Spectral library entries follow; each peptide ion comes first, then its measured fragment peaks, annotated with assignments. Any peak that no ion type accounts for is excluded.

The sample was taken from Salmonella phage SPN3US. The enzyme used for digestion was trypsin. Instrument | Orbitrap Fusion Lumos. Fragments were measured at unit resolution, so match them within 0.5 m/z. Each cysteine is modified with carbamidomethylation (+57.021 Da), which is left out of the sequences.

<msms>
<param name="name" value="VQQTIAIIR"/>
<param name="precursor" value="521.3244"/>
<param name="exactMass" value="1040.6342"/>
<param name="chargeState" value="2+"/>
<Mz>157.14 175.17 200.18 211.17 228.14 271.22 288.22 356.21 398.90 401.26 462.79 472.30 512.42 585.37 686.42 796.43 797.38 814.49 815.42 925.48 942.50</Mz>
<i>5 14 5 21 38 5 10 6 11 10 25 34 4 19 44 9 9 100 8 15 5</i>
<ion>"y1-H2O" "y1" "a2" "b2-NH3" "b2" "y2-NH3" "y2" "b3" "y7-H2O^2" "y3" "y8-H2O^2" "y4" "precursor-H2O^2" "y5" "y6" "y7-H2O" "y7-NH3" "y7" "y7 13C" "y8-NH3" "y8"</ion>
</msms>
ID confidence: near certain

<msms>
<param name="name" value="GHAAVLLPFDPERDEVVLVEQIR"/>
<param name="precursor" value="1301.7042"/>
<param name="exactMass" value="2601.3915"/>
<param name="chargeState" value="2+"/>
<Mz>175.08 195.16 266.19 270.12 288.18 337.15 408.27 416.27 418.24 436.16 521.27 549.14 627.23 634.47 662.33 669.33 757.24 759.45 791.34 955.44 971.05 1021.38 1022.31 1084.56 1247.49 1581.66</Mz>
<i>37 11 10 7 6 20 7 15 8 32 12 40 6 12 85 7 10 7 100 12 12 41 7 21 6 15</i>
<ion>"y1" "b2" "b3" "y2-H2O" "y2" "b4" "a5" "y3" "b5-H2O" "b5" "a6" "b6" "y5-NH3" "a7" "b7" "y11-H2O^2" "y6" "b8" "y13^2" "y8" "y16^2" "b10" "b10 13C" "y9" "b12" "y13"</ion>
</msms>
ID confidence: near certain

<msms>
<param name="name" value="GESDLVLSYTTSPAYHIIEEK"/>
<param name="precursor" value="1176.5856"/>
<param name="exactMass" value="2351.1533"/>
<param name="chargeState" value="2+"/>
<Mz>187.03 258.13 274.07 276.12 371.09 387.18 389.17 405.12 474.18 484.18 485.19 502.15 503.20 518.21 573.24 583.22 601.24 602.27 631.34 686.30 695.29 714.25 768.36 769.36 931.40 1099.48 1186.45</Mz>
<i>53 25 23 28 46 46 67 26 61 50 16 100 29 52 30 34 70 24 30 17 18 21 58 31 22 57 21</i>
<ion>"b2" "y2-H2O" "b3" "y2" "b4-H2O" "y3-H2O" "b4" "y3" "a5" "b5-H2O" "b5-H2O 13C" "b5" "b5 13C" "y4" "a6" "b6-H2O" "b6" "b6 13C" "y5" "a7" "y12^2" "b7" "y6" "y6 13C" "y7" "y9" "y10"</ion>
</msms>
ID confidence: near certain